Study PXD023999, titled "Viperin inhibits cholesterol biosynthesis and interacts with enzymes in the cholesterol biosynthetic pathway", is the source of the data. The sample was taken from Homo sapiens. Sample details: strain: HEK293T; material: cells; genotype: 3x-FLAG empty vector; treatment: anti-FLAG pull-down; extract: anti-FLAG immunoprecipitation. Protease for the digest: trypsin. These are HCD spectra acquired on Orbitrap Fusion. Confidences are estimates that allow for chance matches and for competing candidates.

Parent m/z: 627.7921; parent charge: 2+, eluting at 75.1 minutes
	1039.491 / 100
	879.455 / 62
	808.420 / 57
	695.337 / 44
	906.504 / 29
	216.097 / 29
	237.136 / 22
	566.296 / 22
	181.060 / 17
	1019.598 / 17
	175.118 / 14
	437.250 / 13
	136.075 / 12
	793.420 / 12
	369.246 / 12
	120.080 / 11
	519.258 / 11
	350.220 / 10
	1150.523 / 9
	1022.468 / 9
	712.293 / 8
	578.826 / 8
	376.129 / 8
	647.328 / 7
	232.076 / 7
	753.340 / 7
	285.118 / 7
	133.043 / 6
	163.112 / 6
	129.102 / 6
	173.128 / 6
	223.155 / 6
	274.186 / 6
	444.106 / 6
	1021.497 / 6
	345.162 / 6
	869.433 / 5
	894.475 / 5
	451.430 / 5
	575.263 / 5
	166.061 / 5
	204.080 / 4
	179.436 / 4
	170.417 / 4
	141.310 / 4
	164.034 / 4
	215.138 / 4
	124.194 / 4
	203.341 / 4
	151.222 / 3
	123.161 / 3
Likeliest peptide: SQC(+57.02)ALEEYVR - almost certain, 99%
Mods: carbamidomethylation on C3; Formula: C52H83N15O19S; Mass error: -1.1 ppm; Bond coverage: 8 of 9
Assigned peaks: {"y1": 175.118, "y2": 274.186, "y3": 437.250, "y4": 566.296, "y5": 695.337, "y6": 808.420, "y7": 879.455, "y8": 1039.491, "b2": 216.097, "b3": 376.129, "y8-NH3": 1022.468, "y9-NH3": 1150.523, "y9-H2O²⁺": 575.263, "int(C(+57.02)A-CO)": 204.080, "int(C(+57.02)A)": 232.076, "immonium C(cam)": 133.043, "immonium Y": 136.075}